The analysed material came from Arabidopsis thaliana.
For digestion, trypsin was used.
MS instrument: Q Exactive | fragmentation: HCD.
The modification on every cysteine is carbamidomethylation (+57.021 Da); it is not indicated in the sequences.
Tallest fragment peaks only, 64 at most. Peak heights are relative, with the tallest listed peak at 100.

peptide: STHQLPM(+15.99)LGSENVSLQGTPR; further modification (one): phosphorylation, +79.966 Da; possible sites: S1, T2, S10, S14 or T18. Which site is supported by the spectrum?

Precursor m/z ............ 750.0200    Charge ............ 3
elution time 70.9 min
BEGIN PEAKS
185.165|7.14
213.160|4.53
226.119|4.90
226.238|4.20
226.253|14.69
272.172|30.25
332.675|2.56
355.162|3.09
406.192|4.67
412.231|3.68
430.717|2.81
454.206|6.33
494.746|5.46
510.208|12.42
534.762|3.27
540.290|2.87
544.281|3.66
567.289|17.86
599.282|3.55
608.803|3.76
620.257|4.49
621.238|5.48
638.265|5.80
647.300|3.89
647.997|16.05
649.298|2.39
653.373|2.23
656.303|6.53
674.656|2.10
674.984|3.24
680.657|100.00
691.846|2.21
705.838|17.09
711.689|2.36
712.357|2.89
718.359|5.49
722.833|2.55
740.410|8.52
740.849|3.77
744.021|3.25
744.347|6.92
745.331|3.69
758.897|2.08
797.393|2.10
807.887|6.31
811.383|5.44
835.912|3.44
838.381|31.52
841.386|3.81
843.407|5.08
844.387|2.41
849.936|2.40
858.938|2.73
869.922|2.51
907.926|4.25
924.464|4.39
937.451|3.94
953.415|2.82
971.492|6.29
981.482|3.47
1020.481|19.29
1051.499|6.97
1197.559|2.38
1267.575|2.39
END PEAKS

STHQLPM(+15.99)LGSENVSLQGT(+79.97)PR, modified at T18. On the basis of y4 at 510.208, y5 at 638.265 and b16^2+ at 869.922, the site that fits is T18, not S14. For y4 at 510.208, b13^2+ at 705.838 and y7 at 838.381, T18 gives a match and placement on S10 gives none. Evidence: b5 at 567.289, b13^2+ at 705.838 and y7 at 838.381. Fits T18. Does not fit T2.

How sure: almost certain
Marked peaks: 272.172 y2, 332.675 b6^2+, 406.192 b7^2+, 412.231 y4-H3PO4, 454.206 b4, 510.208 y4, 534.762 b10^2+, 540.290 y5-H3PO4, 567.289 b5, 599.282 b11^2+, 620.257 y5-H2O, 621.238 y5-NH3, 638.265 y5, 647.300 b12-H2O^2+, 653.373 y6-H3PO4, 656.303 b12^2+, 705.838 b13^2+, 740.410 y7-H3PO4, 740.849 b14-NH3^2+, 744.021 precursor-H2O^3+, 744.347 precursor-NH3^3+, 811.383 b7, 838.381 y7, 841.386 y15^2+, 869.922 b16^2+, 924.464 b8, 937.451 y8, 981.482 b9, 1051.499 y9, 1197.559 b11, 1267.575 y11